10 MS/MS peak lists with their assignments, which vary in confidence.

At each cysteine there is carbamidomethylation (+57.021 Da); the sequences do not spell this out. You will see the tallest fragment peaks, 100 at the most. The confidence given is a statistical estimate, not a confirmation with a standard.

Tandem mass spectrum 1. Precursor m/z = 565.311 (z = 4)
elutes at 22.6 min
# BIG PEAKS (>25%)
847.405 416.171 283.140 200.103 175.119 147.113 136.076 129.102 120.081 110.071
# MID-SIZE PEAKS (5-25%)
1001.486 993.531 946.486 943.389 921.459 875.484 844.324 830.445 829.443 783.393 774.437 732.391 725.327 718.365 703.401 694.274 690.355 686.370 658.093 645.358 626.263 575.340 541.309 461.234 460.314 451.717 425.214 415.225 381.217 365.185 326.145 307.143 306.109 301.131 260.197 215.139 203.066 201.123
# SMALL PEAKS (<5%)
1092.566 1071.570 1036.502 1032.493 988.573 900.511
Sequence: AQEEVTKQKEVITAQDTVIK
Assignment confidence: 90%
Assigned peaks: {"147.113": "y1", "260.197": "y2", "460.314": "y4", "575.340": "y5", "703.401": "y6", "774.437": "y7", "875.484": "y8", "988.573": "y9", "200.103": "b2", "129.102": "y1-H2O", "686.370": "y6-NH3"}

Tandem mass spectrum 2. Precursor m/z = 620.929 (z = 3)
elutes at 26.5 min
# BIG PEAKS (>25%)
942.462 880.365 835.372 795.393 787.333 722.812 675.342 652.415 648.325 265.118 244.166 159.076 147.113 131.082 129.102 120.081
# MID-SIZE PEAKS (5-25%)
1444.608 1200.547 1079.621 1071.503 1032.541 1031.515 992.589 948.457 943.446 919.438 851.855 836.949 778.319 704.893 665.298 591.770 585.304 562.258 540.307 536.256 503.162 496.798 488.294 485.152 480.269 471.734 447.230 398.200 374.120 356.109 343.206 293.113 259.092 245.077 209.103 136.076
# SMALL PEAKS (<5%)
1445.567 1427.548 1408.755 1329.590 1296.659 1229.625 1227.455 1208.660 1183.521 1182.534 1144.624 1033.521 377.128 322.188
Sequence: TGEEDEEEFFCNRAK
Assignment confidence: 99%
Assigned peaks: {"147.113": "y1", "488.294": "y4", "648.325": "y5", "795.393": "y6", "398.200": "y6^2+", "942.462": "y7", "471.734": "y7^2+", "1071.503": "y8", "536.256": "y8^2+", "1200.547": "y9", "1329.590": "y10", "665.298": "y10^2+", "1444.608": "y11", "722.812": "y11^2+", "787.333": "y12^2+", "851.855": "y13^2+", "880.365": "y14^2+", "159.076": "b2", "129.102": "y1-H2O", "1182.534": "y9-H2O", "1183.521": "y9-NH3", "591.770": "y9-H2O^2+", "131.082": "a2", "245.077": "int. ED", "259.092": "int. EE", "356.109": "int. EED-H2O", "374.120": "int. EED", "503.162": "int. EEDE", "120.081": "imm. F"}

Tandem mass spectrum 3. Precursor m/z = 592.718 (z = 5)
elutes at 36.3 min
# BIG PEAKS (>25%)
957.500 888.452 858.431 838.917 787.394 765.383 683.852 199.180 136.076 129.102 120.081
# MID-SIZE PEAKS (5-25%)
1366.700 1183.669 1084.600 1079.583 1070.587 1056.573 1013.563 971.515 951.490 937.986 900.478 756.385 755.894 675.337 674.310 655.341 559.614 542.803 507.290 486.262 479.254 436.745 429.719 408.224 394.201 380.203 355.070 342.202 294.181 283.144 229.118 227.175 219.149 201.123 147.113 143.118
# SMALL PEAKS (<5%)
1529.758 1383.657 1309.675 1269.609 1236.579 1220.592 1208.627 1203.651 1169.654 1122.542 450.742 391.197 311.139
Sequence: DLNRGQIIGEGRYGFLWPGLNVPLM[Oxidation]K
Assignment confidence: 60%
Assigned peaks: {"147.113": "y1", "229.118": "b2", "1309.675": "b12", "655.341": "b12^2+", "1529.758": "b14", "765.383": "b14^2+", "838.917": "b15^2+", "559.614": "b15^3+", "756.385": "b14-H2O^2+", "201.123": "a2", "120.081": "imm. F", "136.076": "imm. Y"}

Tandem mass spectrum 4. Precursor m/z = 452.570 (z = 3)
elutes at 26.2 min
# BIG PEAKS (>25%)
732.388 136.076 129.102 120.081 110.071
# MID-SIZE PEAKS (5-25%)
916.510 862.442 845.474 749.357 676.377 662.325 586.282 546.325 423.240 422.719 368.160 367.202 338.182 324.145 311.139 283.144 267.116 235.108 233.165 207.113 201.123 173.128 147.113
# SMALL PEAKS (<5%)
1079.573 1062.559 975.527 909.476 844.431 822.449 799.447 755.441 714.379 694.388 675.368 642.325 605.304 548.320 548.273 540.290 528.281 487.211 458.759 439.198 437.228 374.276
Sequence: AGFYALGEGDKVK picked at isotope +1
Assignment confidence: 90%
Assigned peaks: {"147.113": "y1", "374.276": "y3", "546.325": "y5", "675.368": "y6", "732.388": "y7", "845.474": "y8", "423.240": "y8^2+", "916.510": "y9", "458.759": "y9^2+", "1079.573": "y10", "540.290": "y10^2+", "439.198": "b4", "129.102": "y1-H2O", "714.379": "y7-H2O", "605.304": "b6-H2O", "662.325": "b7-H2O", "207.113": "int. YA-CO", "235.108": "int. YA", "283.144": "int. FY-CO", "311.139": "int. FY", "368.160": "int. GFY", "120.081": "imm. F", "136.076": "imm. Y", "676.377": "y6 iso1"}

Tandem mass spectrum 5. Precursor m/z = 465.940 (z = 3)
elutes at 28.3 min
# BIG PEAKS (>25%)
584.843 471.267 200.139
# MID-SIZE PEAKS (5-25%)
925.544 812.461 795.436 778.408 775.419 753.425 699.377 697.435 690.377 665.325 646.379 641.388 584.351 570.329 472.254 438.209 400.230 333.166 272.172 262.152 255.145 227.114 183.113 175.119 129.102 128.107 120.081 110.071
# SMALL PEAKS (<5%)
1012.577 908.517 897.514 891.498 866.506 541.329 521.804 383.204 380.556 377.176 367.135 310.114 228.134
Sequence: NISRIDLLAQPR
Assignment confidence: 99%
Assigned peaks: {"175.119": "y1", "272.172": "y2", "400.230": "y3", "697.435": "y6", "541.329": "y9^2+", "584.843": "y10^2+", "641.388": "y11^2+", "228.134": "b2", "471.267": "b4", "584.351": "b5", "699.377": "b6", "812.461": "b7", "925.544": "b8", "255.145": "y2-NH3", "383.204": "y3-NH3", "795.436": "b7-NH3", "908.517": "b8-NH3", "200.139": "a2", "472.254": "int. SRID"}

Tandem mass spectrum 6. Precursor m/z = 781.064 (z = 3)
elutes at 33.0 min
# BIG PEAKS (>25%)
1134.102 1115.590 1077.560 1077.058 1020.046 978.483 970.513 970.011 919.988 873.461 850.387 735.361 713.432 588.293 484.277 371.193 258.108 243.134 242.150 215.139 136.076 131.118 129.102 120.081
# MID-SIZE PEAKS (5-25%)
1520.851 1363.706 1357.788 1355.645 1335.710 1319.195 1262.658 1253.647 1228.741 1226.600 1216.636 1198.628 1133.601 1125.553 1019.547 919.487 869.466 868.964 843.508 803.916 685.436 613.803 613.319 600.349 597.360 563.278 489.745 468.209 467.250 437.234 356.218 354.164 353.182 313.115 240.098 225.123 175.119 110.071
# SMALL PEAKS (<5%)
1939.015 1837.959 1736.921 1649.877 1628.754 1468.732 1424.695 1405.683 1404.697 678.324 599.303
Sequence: LRTAGTICLETFKDFPQMGR
Assignment confidence: 99%
Assigned peaks: {"175.119": "y1", "588.293": "y5", "735.361": "y6", "850.387": "y7", "978.483": "y8", "489.745": "y8^2+", "1125.553": "y9", "563.278": "y9^2+", "1226.600": "y10", "613.803": "y10^2+", "1355.645": "y11", "678.324": "y11^2+", "1468.732": "y12", "1628.754": "y13", "600.349": "b6", "713.432": "b7", "873.461": "b8", "437.234": "b8^2+", "1115.590": "b10", "1216.636": "b11", "1363.706": "b12", "803.916": "b14^2+", "1198.628": "b11-H2O", "685.436": "a7", "1335.710": "a12", "120.081": "imm. F"}

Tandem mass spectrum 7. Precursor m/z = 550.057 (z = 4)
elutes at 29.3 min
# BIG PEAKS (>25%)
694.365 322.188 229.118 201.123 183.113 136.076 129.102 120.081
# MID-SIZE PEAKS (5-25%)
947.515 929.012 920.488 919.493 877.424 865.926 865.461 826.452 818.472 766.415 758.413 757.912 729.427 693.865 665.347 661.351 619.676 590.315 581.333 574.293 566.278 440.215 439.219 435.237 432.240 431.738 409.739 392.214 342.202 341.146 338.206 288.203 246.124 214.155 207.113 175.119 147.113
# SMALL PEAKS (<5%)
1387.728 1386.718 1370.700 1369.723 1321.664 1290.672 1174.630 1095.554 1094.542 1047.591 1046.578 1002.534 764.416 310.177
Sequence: EVIDLLKPDQVEGIQKSGTK
Assignment confidence: 99%
Assigned peaks: {"147.113": "y1", "392.214": "y4", "818.472": "y8", "409.739": "y8^2+", "947.515": "y9", "1046.578": "y10", "1386.718": "y13", "693.865": "y13^2+", "757.912": "y14^2+", "229.118": "b2", "342.202": "b3", "129.102": "y1-H2O", "439.219": "b4-H2O", "766.415": "b14-H2O^2+", "201.123": "a2", "341.146": "int. PDQ", "440.215": "int. PDQV", "1387.728": "y13 iso1"}

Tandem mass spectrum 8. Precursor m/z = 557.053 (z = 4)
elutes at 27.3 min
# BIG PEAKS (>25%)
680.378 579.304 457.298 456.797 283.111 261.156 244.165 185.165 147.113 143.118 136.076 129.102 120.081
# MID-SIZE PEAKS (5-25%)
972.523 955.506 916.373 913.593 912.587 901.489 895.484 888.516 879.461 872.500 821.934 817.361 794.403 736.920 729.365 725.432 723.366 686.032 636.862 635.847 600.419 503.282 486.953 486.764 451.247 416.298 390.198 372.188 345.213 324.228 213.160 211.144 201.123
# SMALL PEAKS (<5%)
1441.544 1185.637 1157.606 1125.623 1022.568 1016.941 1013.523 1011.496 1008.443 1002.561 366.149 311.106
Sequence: GLDGIKELEIGQAGSQRAPSAK
Assignment confidence: 90%
Assigned peaks: {"147.113": "y1", "901.489": "y9", "451.247": "y9^2+", "972.523": "y10", "486.764": "y10^2+", "1157.606": "y12", "579.304": "y12^2+", "635.847": "y13^2+", "955.506": "b9", "1125.623": "b11", "129.102": "y1-H2O", "201.123": "y2-NH3", "143.118": "a2"}

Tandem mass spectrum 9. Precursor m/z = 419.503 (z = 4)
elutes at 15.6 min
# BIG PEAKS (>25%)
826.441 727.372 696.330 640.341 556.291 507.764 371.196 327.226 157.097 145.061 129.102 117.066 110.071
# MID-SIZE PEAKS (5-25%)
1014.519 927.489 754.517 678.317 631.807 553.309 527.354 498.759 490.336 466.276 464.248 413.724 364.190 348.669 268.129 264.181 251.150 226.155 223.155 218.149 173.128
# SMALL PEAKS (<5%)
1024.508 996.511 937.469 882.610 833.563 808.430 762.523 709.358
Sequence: HLDKSDPKVKPIVAK
Assignment confidence: 90%
Assigned peaks: {"218.149": "y2", "527.354": "y5", "264.181": "y5^2+", "754.517": "y7", "882.610": "y8", "490.336": "y9^2+", "327.226": "y9^3+", "251.150": "b2", "696.330": "b6", "348.669": "b6^2+", "129.102": "y1-H2O", "678.317": "b6-H2O", "223.155": "a2", "110.071": "imm. H"}

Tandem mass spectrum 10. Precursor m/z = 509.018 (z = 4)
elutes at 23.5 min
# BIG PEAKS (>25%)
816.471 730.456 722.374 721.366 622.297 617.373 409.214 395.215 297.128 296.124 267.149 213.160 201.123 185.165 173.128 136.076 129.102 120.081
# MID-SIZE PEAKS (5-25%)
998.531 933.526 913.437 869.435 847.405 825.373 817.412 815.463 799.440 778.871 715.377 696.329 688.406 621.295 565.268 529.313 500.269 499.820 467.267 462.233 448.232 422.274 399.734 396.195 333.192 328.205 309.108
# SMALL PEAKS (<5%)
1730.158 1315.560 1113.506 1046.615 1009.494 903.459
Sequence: IIIHLKSDCKEFSSEAR
Assignment confidence: 90%
Assigned peaks: {"462.233": "y4", "696.329": "y6", "825.373": "y7", "1113.506": "y9", "1315.560": "y11", "778.871": "y13^2+", "847.405": "y14^2+", "565.268": "y14^3+", "120.081": "imm. F"}

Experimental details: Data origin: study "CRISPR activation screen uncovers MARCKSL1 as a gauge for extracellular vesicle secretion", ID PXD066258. Organism(s): Homo sapiens. The sample was digested using trypsin. The spectra were recorded with HCD fragmentation.